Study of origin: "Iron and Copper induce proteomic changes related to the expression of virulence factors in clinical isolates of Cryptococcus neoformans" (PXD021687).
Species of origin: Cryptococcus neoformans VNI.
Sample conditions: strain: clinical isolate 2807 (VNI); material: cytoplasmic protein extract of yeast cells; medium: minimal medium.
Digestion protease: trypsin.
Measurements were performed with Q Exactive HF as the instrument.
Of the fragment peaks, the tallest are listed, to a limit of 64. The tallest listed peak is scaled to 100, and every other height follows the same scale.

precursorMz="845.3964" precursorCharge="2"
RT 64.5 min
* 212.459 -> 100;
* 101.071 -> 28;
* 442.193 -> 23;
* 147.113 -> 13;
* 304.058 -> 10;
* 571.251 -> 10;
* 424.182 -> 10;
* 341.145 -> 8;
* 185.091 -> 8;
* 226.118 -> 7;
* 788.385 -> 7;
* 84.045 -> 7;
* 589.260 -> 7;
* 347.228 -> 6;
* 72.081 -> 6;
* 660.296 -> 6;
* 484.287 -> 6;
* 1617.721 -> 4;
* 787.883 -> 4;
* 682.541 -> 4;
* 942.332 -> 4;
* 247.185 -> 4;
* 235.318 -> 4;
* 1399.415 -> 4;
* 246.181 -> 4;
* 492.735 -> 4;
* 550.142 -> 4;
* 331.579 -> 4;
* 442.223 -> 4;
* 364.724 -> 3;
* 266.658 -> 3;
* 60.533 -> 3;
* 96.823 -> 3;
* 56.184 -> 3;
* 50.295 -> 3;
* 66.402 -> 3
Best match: DPQTFASAC[+57.0215]LDHTVK
P(correct): 0.99
Mods: carbamidomethylation on C9; Molecular formula: C72H112N20O25S; Precursor error: -2.7 ppm; Explained intensity: 46%; Backbone bonds with an ion: 9 of 14; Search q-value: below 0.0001; Protein's organism: Cryptococcus neoformans; Measured neutral mass: 1688.778 Da; Order not shown by the fragments: P2-Q3, S7-D11
Peaks accounted for: 147.113 (y1), 246.181 (y2), 347.228 (y3), 484.287 (y4), 787.883 (y14(2+)), 341.145 (b3), 442.193 (b4), 589.260 (b5), 660.296 (b6), 424.182 (b4-18), 571.251 (b5-18), 185.091 (a2), 72.081 (imm. V), 84.045 (imm. Q-17), 101.071 (imm. Q), 788.385 (y14(2+) M+1)